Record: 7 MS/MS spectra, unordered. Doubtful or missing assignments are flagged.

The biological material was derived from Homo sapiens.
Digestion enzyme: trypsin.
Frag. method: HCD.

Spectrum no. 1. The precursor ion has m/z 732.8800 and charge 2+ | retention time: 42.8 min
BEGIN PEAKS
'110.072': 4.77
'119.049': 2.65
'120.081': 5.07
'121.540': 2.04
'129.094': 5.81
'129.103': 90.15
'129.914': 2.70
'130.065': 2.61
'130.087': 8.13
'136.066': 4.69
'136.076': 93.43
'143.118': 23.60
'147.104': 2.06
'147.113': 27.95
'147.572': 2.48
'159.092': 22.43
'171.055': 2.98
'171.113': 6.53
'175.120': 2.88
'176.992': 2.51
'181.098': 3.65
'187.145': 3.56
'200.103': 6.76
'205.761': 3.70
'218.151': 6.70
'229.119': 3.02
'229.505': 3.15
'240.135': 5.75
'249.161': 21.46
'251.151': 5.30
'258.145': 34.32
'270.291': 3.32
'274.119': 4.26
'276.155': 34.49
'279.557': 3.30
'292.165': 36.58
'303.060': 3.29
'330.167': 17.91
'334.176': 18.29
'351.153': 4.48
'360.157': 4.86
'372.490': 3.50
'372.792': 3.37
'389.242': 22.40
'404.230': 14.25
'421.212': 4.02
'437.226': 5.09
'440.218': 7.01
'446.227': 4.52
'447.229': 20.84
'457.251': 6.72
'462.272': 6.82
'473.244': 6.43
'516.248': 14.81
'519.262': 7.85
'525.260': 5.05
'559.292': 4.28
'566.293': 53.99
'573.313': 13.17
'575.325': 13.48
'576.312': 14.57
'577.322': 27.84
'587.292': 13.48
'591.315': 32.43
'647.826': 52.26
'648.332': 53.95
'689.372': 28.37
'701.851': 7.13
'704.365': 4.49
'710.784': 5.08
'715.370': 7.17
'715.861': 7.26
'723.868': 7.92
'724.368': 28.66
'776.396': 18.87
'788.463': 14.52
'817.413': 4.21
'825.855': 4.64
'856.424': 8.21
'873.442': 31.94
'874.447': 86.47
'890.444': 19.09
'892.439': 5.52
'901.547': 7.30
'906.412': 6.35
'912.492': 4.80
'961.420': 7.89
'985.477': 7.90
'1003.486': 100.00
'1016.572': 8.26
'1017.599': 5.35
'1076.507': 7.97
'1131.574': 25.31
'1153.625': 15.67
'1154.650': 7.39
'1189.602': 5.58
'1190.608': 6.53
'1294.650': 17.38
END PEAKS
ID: GLYKEGQNWLEK
Confidence: 99%
Calculated monoisotopic mass: 1463.7409 Da
Cleavages seen: 11 of 11
Taxon: Homo sapiens
Neutral mass: 1463.745 Da
Fragment matches:
| m/z | ion |
|---|---|
| 129.103 | y1-H2O |
| 130.087 | y1-NH3 |
| 136.076 | Y immonium |
| 143.118 | a2 |
| 147.113 | y1 |
| 159.092 | W immonium |
| 171.113 | b2 |
| 258.145 | y2-H2O |
| 276.155 | y2 |
| 292.165 | int(YK) |
| 334.176 | b3 |
| 389.242 | y3 |
| 421.212 | int(YKE) |
| 462.272 | b4 |
| 566.293 | y9++ |
| 573.313 | b5-H2O |
| 575.325 | y4 |
| 591.315 | b5 |
| 647.826 | y10++ |
| 648.332 | b6 |
| 689.372 | y5 |
| 704.365 | y11++ |
| 723.868 | p-H2O++ |
| 724.368 | p-NH3++ |
| 776.396 | b7 |
| 817.413 | y6 |
| 856.424 | y7-H2O |
| 874.447 | y7 |
| 890.444 | b8 |
| 985.477 | y8-H2O |
| 1003.486 | y8 |
| 1076.507 | b9 |
| 1131.574 | y9 |
| 1189.602 | b10 |
| 1190.608 | b10 isotope |
| 1294.650 | y10 |

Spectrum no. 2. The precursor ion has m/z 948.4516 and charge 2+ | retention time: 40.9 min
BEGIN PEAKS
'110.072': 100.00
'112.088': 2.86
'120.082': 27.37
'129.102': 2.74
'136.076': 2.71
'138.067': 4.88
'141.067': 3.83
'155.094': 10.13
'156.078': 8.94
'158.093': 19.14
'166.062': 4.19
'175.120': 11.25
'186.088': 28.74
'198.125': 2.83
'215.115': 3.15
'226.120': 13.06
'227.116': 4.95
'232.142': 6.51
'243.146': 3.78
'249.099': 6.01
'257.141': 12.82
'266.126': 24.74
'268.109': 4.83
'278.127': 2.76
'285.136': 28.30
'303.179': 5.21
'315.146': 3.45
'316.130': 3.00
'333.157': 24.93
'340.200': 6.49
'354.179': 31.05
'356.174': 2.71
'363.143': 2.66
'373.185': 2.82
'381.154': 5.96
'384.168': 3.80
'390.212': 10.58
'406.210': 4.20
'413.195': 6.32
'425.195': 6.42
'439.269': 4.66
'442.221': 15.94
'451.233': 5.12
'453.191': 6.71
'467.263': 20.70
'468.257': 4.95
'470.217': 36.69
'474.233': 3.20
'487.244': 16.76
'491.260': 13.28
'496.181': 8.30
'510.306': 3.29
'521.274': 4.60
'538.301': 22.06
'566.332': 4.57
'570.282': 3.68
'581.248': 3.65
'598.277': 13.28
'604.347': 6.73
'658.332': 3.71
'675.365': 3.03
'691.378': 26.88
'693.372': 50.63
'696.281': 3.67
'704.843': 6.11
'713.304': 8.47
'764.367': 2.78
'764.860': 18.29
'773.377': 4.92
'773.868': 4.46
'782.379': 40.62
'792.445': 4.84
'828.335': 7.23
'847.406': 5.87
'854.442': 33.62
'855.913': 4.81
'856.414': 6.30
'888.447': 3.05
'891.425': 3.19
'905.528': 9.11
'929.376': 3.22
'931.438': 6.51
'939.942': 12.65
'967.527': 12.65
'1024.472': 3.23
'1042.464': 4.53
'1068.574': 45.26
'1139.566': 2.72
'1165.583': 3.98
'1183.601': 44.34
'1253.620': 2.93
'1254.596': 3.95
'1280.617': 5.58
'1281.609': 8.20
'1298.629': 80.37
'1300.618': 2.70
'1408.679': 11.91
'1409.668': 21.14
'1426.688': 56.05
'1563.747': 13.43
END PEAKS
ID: NAFHQN[Deamidated]DTIYSLTSAGR
Confidence: 99%
Calculated monoisotopic mass: 1894.8810 Da
Cleavages seen: 16 of 16
Taxon: Homo sapiens
Neutral mass: 1894.889 Da
Fragment matches:
| m/z | ion |
|---|---|
| 110.072 | H immonium |
| 112.088 | R-NH3 immonium |
| 120.082 | F immonium |
| 136.076 | Y immonium |
| 158.093 | a2 |
| 175.120 | y1 |
| 186.088 | b2 |
| 215.115 | y2-NH3 |
| 232.142 | y2 |
| 257.141 | int(FH-CO) |
| 266.126 | int(HQ) |
| 285.136 | int(FH) |
| 303.179 | y3 |
| 315.146 | b3-H2O |
| 316.130 | b3-NH3 |
| 333.157 | b3 |
| 356.174 | int(AFH) |
| 373.185 | y4-NH3 |
| 381.154 | int(HQN[Deamidated]) |
| 390.212 | y4 |
| 413.195 | int(FHQ) |
| 442.221 | a4 |
| 453.191 | b4-NH3 |
| 470.217 | b4 |
| 474.233 | y5-NH3 |
| 491.260 | y5 |
| 496.181 | int(HQN[Deamidated]D) |
| 570.282 | a5 |
| 581.248 | b5-NH3 |
| 598.277 | b5 |
| 604.347 | y6 |
| 691.378 | y7 |
| 696.281 | b6-NH3 |
| 704.843 | y13-H2O++ |
| 713.304 | b6 |
| 773.377 | y14-H2O++ |
| 773.868 | y14-NH3++ |
| 782.379 | y14++ |
| 828.335 | b7 |
| 847.406 | y15-NH3++ |
| 854.442 | y8 |
| 855.913 | y15++ |
| 856.414 | y15++ isotope |
| 891.425 | y16++ |
| 929.376 | b8 |
| 939.942 | p-NH3++ |
| 967.527 | y9 |
| 1042.464 | b9 |
| 1068.574 | y10 |
| 1165.583 | y11-H2O |
| 1183.601 | y11 |
| 1280.617 | y12-H2O |
| 1281.609 | y12-NH3 |
| 1298.629 | y12 |
| 1408.679 | y13-H2O |
| 1409.668 | y13-NH3 |
| 1426.688 | y13 |
| 1563.747 | y14 |

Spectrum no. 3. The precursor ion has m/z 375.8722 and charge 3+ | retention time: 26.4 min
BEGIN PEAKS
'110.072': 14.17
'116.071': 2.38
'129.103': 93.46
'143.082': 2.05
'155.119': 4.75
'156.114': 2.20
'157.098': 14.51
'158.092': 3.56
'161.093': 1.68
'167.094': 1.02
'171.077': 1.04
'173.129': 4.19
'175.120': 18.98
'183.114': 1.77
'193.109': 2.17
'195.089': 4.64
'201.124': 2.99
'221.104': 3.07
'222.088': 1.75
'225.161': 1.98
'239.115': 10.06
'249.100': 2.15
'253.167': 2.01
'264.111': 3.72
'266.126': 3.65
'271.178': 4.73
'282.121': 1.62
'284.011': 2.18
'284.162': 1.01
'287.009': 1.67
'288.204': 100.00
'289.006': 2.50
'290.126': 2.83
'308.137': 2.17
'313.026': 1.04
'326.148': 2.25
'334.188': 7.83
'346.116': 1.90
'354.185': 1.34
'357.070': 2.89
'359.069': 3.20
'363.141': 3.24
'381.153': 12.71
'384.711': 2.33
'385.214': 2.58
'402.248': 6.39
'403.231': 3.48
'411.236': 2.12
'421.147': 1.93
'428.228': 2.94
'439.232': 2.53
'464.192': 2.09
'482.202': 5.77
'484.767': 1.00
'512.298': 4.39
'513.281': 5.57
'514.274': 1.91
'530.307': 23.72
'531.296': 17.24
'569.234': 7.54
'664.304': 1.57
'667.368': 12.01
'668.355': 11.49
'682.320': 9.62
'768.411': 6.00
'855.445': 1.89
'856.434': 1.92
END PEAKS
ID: GVLSTHQNIR at M+1
Confidence: 90%
Calculated monoisotopic mass: 1123.6098 Da
Cleavages seen: 8 of 9
Taxon: Homo sapiens
Neutral mass: 1124.595 Da (M+1 peak)
Fragment matches:
| m/z | ion |
|---|---|
| 110.072 | H immonium |
| 129.103 | a2 |
| 157.098 | b2 |
| 158.092 | y1-NH3 |
| 173.129 | int(LS-CO) |
| 175.120 | y1 |
| 183.114 | int(LS-H2O) |
| 201.124 | int(LS) |
| 221.104 | int(TH-H2O) |
| 239.115 | int(TH) |
| 266.126 | int(HQ) |
| 271.178 | y2-NH3 |
| 288.204 | y2 |
| 308.137 | int(STH-H2O) |
| 326.148 | int(STH) |
| 334.188 | y5++ |
| 384.711 | y6++ |
| 385.214 | y6++ isotope |
| 402.248 | y3 |
| 428.228 | y7++ |
| 439.232 | int(LSTH) |
| 484.767 | y8++ |
| 512.298 | y4-H2O |
| 513.281 | y4-NH3 |
| 530.307 | y4 |
| 667.368 | y5 |
| 768.411 | y6 |
| 855.445 | y7 |

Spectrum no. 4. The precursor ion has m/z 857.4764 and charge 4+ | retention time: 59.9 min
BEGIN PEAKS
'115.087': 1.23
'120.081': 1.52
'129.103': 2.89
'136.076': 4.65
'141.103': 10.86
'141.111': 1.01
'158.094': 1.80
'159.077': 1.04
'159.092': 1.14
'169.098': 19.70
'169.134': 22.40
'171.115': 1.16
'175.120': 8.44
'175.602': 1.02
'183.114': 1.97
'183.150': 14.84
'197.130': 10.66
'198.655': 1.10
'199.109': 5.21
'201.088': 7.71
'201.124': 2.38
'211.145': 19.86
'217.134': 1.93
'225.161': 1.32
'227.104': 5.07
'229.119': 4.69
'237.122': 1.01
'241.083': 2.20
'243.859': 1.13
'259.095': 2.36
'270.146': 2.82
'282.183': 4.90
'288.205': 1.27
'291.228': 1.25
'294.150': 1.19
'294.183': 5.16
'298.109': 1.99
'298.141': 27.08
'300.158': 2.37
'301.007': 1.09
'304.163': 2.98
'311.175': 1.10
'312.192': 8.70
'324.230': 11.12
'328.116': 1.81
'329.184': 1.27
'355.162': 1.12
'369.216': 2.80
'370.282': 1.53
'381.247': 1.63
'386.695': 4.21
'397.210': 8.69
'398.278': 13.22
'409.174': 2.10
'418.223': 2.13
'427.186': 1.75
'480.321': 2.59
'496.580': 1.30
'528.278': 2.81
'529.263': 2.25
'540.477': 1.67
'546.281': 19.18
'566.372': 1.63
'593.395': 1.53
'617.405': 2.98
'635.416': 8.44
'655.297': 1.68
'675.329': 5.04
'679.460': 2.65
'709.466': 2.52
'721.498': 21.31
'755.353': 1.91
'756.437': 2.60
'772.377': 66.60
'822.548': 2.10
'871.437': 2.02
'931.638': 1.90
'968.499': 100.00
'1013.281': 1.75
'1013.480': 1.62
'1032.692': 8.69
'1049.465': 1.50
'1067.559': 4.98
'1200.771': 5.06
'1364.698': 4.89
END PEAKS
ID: KLGVPLLPLTPAIYTGAVEEPAEVPVPEQGWR
Confidence: 90%
Calculated monoisotopic mass: 3425.8599 Da
Cleavages seen: 14 of 31
Taxon: Homo sapiens
Neutral mass: 3425.876 Da
Fragment matches:
| m/z | ion |
|---|---|
| 136.076 | Y immonium |
| 141.103 | b3-H2O++ |
| 158.094 | y1-NH3 |
| 159.077 | int(TG) |
| 159.092 | W immonium |
| 169.098 | int(PA) |
| 169.134 | int(VP-CO) |
| 171.115 | int(LG) |
| 175.120 | y1 |
| 183.150 | int(PL-CO) |
| 197.130 | int(VP) |
| 199.109 | int(TP) |
| 201.088 | int(AE) |
| 201.124 | int(VE-CO) |
| 211.145 | int(PL) |
| 225.161 | b2-NH3 |
| 227.104 | int(EP) |
| 229.119 | int(VE) |
| 241.083 | int(EE-H2O) |
| 259.095 | int(EE) |
| 270.146 | int(TPA) |
| 282.183 | b3-NH3 |
| 294.183 | int(PVP) |
| 298.141 | int(EPA) |
| 300.158 | int(AVE) |
| 312.192 | int(PLT) |
| 324.230 | int(PLL) |
| 329.184 | int(TGAV) |
| 355.162 | int(PEQ) |
| 370.282 | a4 |
| 381.247 | b4-NH3 |
| 386.695 | y6++ |
| 397.210 | int(PAEV) |
| 398.278 | b4 |
| 418.223 | y3 |
| 427.186 | int(EEPA) |
| 546.281 | y4 |
| 635.416 | int(PLLPLT) |
| 675.329 | y5 |
| 721.498 | b7 |
| 755.353 | y6-NH3 |
| 772.377 | y6 |
| 871.437 | y7 |
| 931.638 | b9 |
| 968.499 | y8 |
| 1032.692 | b10 |
| 1067.559 | y9 |
| 1200.771 | b12 |
| 1364.698 | y12 |

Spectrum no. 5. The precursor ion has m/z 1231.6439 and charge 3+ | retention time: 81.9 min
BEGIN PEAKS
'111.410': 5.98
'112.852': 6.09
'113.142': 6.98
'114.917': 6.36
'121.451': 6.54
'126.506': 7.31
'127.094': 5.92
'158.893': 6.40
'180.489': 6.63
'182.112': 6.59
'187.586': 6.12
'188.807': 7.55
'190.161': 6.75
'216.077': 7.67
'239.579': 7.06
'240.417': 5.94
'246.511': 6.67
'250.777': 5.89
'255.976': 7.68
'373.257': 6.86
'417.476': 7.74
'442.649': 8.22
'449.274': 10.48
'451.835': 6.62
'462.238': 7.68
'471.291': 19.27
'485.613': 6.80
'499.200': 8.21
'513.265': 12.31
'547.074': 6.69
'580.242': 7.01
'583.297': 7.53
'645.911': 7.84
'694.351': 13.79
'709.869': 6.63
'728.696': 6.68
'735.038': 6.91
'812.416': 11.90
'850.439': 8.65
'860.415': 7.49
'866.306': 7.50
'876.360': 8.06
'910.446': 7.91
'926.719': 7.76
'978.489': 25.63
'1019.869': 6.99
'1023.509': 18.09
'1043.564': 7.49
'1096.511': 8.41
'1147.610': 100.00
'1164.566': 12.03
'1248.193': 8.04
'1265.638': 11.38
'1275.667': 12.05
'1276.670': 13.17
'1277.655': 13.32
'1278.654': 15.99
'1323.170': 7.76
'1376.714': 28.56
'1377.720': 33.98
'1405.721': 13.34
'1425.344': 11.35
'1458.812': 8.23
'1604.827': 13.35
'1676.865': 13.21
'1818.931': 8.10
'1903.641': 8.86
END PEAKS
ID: LIHEQDLEWLQQADVVVAEVTQPSLGVGYELGR at M+1
Confidence: 90%
Calculated monoisotopic mass: 3690.8893 Da
Cleavages seen: 10 of 32
Taxon: Homo sapiens
Neutral mass: 3691.910 Da (M+1 peak)
Fragment matches:
| m/z | ion |
|---|---|
| 694.351 | y6 |
| 850.439 | y8 |
| 860.415 | b14++ |
| 978.489 | b8 |
| 1147.610 | y11 |
| 1164.566 | b9 |
| 1275.667 | y12 |
| 1276.670 | y12 isotope |
| 1277.655 | b10 |
| 1278.654 | b10 isotope |
| 1376.714 | y13 |
| 1377.720 | a11 |
| 1405.721 | b11 |

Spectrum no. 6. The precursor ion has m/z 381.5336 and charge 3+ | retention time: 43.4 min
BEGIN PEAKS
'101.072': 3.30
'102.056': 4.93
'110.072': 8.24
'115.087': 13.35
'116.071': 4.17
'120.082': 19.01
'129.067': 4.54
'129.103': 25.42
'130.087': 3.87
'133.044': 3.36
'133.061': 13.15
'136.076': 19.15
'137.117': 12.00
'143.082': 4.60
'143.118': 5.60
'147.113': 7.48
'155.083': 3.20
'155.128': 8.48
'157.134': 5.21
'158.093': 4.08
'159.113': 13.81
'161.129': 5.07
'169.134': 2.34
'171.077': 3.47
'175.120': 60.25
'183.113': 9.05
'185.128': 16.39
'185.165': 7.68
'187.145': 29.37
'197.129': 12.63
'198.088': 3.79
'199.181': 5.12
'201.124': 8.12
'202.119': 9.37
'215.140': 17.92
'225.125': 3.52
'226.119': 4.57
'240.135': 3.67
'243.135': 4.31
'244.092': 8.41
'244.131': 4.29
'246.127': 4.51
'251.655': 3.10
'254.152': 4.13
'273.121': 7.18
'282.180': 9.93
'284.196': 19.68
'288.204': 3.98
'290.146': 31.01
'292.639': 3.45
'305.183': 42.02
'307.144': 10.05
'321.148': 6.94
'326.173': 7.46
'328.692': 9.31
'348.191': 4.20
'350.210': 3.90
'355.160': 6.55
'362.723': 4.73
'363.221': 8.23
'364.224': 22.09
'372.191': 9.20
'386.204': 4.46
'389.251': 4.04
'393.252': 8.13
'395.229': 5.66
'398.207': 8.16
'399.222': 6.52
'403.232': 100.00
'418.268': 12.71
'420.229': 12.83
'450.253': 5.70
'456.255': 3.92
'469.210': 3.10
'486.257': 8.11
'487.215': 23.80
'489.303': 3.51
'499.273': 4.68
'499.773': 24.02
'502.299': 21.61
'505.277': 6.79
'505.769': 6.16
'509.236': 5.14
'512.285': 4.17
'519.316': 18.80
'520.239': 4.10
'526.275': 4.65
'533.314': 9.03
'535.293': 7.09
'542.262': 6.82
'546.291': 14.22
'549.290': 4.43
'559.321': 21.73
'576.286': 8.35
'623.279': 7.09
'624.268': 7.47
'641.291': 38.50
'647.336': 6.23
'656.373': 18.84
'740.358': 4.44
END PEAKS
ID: N[Deamidated]QKDPGVLDR
Confidence: 70%
Alternative assignments: NQ[Deamidated]KDPGVLDR (30%)
The site of the modification is ambiguous.
Taxon: Homo sapiens
Neutral mass: 1141.579 Da
Fragment matches (top candidate):
| m/z | ion |
|---|---|
| 101.072 | Q immonium |
| 158.093 | y1-NH3 |
| 175.120 | y1 |
| 202.119 | y3++ |
| 244.092 | b2 |
| 251.655 | y4++ |
| 254.152 | int(PGV) |
| 273.121 | y2-NH3 |
| 290.146 | y2 |
| 292.639 | b5++ |
| 321.148 | b6++ |
| 328.692 | y6++ |
| 355.160 | b3-NH3 |
| 372.191 | b3 |
| 386.204 | y7++ |
| 398.207 | int(KDPG) |
| 403.232 | y3 |
| 450.253 | y8++ |
| 469.210 | b4-H2O |
| 487.215 | b4 |
| 502.299 | y4 |
| 505.277 | y9-H2O++ |
| 505.769 | y9-NH3++ |
| 559.321 | y5 |
| 623.279 | b6-H2O |
| 624.268 | b6-NH3 |
| 641.291 | b6 |
| 656.373 | y6 |
| 740.358 | b7 |

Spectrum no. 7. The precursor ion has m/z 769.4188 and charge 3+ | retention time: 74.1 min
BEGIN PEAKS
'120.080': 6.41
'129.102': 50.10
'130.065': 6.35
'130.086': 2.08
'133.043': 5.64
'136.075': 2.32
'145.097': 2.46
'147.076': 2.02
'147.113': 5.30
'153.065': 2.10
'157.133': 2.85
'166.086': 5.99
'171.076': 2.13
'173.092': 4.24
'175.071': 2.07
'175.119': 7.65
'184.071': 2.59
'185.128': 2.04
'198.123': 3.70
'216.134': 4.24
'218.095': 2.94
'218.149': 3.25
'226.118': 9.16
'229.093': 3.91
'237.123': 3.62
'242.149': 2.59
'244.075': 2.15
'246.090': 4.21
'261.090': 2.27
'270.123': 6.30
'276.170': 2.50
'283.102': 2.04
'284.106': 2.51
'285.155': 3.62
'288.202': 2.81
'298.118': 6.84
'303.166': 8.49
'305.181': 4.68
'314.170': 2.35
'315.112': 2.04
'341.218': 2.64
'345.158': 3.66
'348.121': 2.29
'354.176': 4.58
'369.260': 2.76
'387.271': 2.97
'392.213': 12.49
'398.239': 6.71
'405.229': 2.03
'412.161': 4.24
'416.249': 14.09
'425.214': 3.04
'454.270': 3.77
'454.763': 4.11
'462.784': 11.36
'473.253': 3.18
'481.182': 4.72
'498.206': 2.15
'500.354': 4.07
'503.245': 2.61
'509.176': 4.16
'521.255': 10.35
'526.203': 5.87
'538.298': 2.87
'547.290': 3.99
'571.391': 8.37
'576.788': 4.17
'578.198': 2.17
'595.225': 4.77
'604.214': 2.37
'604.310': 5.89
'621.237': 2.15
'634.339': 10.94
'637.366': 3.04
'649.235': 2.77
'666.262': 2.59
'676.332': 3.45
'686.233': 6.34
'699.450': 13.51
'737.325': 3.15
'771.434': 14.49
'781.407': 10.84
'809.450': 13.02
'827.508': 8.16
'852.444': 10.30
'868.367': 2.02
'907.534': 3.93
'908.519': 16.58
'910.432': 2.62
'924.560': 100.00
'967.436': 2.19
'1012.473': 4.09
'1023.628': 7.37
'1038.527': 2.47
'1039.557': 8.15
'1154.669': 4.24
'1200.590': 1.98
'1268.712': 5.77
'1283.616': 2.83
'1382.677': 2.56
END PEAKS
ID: SSKIMESFKNMVPQQALVIR
Confidence: 99%
Calculated monoisotopic mass: 2305.2286 Da
Cleavages seen: 17 of 19
Neutral mass: 2305.235 Da
Fragment matches:
| m/z | ion |
|---|---|
| 120.080 | F immonium |
| 147.076 | a2 |
| 175.071 | b2 |
| 175.119 | y1 |
| 285.155 | b3-H2O |
| 288.202 | y2 |
| 303.166 | b3 |
| 345.158 | int(NMV) |
| 348.121 | int(MES) |
| 354.176 | int(PQQ) |
| 369.260 | y3-H2O |
| 387.271 | y3 |
| 398.239 | b4-H2O |
| 416.249 | b4 |
| 425.214 | int(PQQA) |
| 454.270 | y8-NH3++ |
| 462.784 | y8++ |
| 473.253 | int(KNMV) |
| 500.354 | y4 |
| 521.255 | int(FKNM) |
| 538.298 | int(PQQAL) |
| 547.290 | b5 |
| 571.391 | y5 |
| 576.788 | b10++ |
| 637.366 | int(PQQALV) |
| 676.332 | b6 |
| 699.450 | y6 |
| 827.508 | y7 |
| 907.534 | y8-NH3 |
| 910.432 | b8 |
| 924.560 | y8 |
| 1023.628 | y9 |
| 1038.527 | b9 |
| 1154.669 | y10 |
| 1268.712 | y11 |
| 1283.616 | b11 |
| 1382.677 | b12 |